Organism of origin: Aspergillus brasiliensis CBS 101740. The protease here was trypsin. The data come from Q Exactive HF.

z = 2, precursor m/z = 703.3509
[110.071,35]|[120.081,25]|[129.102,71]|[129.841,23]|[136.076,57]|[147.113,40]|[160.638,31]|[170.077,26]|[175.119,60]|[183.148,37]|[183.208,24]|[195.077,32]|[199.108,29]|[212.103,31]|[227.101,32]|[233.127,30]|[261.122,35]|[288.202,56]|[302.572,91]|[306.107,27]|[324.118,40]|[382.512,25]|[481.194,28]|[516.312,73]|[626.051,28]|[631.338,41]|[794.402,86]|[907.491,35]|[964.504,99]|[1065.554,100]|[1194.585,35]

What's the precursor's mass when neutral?
Subtract 1.00728 from the m/z and multiply the result by 2: 1404.687 Da.

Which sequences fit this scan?
NPETGLYDVEIR
Posterior probability: 99%

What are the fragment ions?
imm. Y 136.076, y1 175.119, b2-17 195.077, int. PE-28 199.108, b2 212.103, int. PE 227.101, y2 288.202, b3-17 324.118, y4 516.312, y5 631.338, y6 794.402, y7 907.491, y8 964.504, y9 1065.554, y10 1194.585

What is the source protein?
Large ribosomal subunit protein uL6 alpha-beta domain-containing protein (ASPBRDRAFT_41871, A0A1L9UQW2), residues 106 to 117.